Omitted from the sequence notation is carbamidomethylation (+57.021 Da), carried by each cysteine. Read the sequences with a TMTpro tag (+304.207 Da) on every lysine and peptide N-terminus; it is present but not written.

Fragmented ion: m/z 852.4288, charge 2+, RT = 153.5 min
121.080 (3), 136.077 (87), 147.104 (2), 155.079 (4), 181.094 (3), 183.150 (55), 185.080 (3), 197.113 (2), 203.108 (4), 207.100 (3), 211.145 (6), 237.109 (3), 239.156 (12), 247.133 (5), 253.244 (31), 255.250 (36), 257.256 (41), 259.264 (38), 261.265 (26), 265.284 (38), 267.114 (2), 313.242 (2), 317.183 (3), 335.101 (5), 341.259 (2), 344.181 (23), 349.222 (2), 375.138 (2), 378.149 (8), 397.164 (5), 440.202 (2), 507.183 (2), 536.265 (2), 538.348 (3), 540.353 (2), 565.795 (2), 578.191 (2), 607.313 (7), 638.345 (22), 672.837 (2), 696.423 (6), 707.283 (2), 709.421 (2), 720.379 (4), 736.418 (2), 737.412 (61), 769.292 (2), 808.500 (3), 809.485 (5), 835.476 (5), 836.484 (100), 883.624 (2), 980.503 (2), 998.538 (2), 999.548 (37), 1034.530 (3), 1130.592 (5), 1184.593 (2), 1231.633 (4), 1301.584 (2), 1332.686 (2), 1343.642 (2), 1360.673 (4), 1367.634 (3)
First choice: GFEVVYMTEPID - high
Modifications: only the fixed ones | Monoisotopic mass: 1702.8449 Da | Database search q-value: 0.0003 | Source protein: Heat shock protein 90 alpha (cytosolic), class B member 1 (LOC100754792, A0A8C2MUK8) | Protein positions: 507-518 | Neutral mass: 1702.843 Da | Peptide ends: one end was not made by the enzyme | Residues whose order the peaks leave open: G1-E3, I11-D12
Marked peaks:
* 136.077 = immonium Y
* 183.150 = int(PI-CO)
* 211.145 = int(PI)
* 247.133 = y2
* 344.181 = y3
* 638.345 = b3
* 709.421 = a4
* 737.412 = b4
* 836.484 = b5
* 999.548 = b6
* 1130.592 = b7
* 1231.633 = b8
* 1332.686 = a9
* 1360.673 = b9

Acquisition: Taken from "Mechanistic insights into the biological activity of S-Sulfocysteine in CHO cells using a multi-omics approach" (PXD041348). Organism(s): Cricetulus griseus. Digested with trypsin. MS used: timsTOF Pro.